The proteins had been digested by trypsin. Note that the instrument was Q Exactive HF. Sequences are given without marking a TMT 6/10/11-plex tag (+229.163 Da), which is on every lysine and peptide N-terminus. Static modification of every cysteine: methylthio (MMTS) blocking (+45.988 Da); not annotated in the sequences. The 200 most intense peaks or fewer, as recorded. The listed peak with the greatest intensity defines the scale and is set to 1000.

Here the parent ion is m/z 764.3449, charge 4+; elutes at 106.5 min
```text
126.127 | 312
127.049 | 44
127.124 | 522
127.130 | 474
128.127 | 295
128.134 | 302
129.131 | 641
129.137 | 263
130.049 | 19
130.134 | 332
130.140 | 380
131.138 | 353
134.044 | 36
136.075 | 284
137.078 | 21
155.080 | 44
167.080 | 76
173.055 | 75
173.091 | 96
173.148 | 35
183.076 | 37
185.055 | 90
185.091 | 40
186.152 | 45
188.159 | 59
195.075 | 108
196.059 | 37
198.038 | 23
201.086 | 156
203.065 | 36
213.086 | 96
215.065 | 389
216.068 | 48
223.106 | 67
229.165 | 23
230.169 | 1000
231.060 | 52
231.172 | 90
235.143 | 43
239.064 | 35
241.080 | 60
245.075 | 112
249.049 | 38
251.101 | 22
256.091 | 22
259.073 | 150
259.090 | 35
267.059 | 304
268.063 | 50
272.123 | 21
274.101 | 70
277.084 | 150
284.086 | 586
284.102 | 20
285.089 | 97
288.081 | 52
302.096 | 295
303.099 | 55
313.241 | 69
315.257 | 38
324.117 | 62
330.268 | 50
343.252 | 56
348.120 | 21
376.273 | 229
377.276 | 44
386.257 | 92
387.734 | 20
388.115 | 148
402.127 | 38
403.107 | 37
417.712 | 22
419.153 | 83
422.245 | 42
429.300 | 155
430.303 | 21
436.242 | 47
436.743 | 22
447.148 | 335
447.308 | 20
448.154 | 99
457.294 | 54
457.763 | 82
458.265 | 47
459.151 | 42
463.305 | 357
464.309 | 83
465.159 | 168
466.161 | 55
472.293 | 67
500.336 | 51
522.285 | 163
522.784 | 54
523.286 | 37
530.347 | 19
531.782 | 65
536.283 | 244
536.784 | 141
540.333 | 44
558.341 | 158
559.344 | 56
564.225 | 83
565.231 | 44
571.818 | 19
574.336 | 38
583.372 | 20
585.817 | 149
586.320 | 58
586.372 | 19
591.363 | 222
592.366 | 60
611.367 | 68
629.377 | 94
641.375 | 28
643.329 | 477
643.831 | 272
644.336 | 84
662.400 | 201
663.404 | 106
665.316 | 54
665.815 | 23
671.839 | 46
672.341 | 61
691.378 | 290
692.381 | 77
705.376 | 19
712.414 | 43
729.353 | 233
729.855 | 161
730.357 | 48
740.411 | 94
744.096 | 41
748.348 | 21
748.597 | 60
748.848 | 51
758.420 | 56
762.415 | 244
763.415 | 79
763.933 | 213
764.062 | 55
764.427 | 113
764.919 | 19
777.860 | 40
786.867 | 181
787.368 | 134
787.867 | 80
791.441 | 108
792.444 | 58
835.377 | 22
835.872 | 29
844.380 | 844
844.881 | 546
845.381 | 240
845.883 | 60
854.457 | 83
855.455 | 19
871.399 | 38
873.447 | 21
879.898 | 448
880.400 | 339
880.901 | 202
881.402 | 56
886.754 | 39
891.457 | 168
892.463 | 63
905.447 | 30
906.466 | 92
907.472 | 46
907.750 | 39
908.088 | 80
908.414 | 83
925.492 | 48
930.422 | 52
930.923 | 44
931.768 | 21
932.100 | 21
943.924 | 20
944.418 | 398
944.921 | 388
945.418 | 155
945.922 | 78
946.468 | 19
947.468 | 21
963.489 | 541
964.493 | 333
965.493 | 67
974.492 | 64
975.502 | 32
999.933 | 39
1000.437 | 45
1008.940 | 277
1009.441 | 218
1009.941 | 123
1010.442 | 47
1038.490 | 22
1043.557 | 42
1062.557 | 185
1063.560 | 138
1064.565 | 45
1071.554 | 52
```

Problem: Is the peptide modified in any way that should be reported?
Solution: Yes, record oxidation on M17.

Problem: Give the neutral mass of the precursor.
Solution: Multiplying (m/z − 1.00728) by 4 gives a neutral mass of 3053.350 Da.

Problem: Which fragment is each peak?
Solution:
  134.044 y1 +D
  691.378 y4 +KAE
  762.415 y5 +A
  891.457 y6 +E
  1038.490 y7 +M(ox)
  343.252 b1 +L
  472.293 b2 +E
  436.242 b5^2 +REN
  1071.554 b7 +AE
  536.283 b7^2
  585.817 b8^2 +V
  643.329 b9^2 +D
  671.839 b10^2 +G
  729.353 b11^2 +D
  786.867 b12^2 +D
  844.380 b13^2 +D
  879.898 b14^2 +A
  944.418 b15^2 +E
  1008.940 b16^2 +E
  907.750 b20^3
  245.075 y2-18
  873.447 y6-18
  974.492 y7-64
  611.367 b3-17
  740.411 b4-17
  854.457 b5-17
  925.492 b6-17
  777.860 b12-18^2
  835.377 b13-18^2
  835.872 b13-17^2
  999.933 b16-18^2
  315.257 a1
  1043.557 a7
  748.348 p-64^4
  272.123 VDG internal
  288.081 DGD internal
  302.096 DDA internal
  348.120 M(ox)EA internal
  403.107 DGDD internal
  500.336 AKA internal
  540.333 EAK-18 internal
  558.341 EAK internal
  629.377 EAKA internal
  705.376 M(ox)EAK internal
  230.169 cleaved tag
  126.127 reporter ion
  127.124 reporter ion
  127.130 reporter ion
  128.127 reporter ion
  128.134 reporter ion
  129.131 reporter ion
  129.137 reporter ion
  130.134 reporter ion
  130.140 reporter ion
  131.138 reporter ion
  231.172 cleaved tag isotope
  303.099 DDA internal isotope
  436.743 b5^2 isotope
  536.784 b7^2 isotope
  559.344 EAK internal isotope
  586.320 b8^2 isotope
  643.831 b9^2 isotope
  644.336 b9^2 2nd isotope
  672.341 b10^2 isotope
  692.381 y4 isotope
  729.855 b11^2 isotope
  730.357 b11^2 2nd isotope
  748.597 p-64^4 isotope
  748.848 p-64^4 2nd isotope
  763.415 y5 isotope
  787.368 b12^2 isotope
  787.867 b12^2 2nd isotope
  844.881 b13^2 isotope
  845.381 b13^2 2nd isotope
  845.883 b13^2 3rd isotope
  855.455 b5-17 isotope
  880.400 b14^2 isotope
  880.901 b14^2 2nd isotope
  881.402 b14^2 3rd isotope
  892.463 y6 isotope
  908.088 b20^3 isotope
  908.414 b20^3 2nd isotope
  944.921 b15^2 isotope
  945.418 b15^2 2nd isotope
  945.922 b15^2 3rd isotope
  975.502 y7-64 isotope
  1000.437 b16-18^2 isotope
  1009.441 b16^2 isotope
  1009.941 b16^2 2nd isotope
  1010.442 b16^2 3rd isotope

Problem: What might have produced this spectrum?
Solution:
* LERENAEVDGDDDAEEM(ox)EAKAED | firm

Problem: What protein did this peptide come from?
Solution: Eukaryotic translation initiation factor 2 subunit 1 (Eif2s1, Q6ZWX6, Mus musculus), residues 293 to 315.

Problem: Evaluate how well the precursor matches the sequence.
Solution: Calculated m/z: 764.3488; error: -5.1 ppm.

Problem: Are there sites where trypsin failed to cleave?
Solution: It contains 2, located after R3 and K20.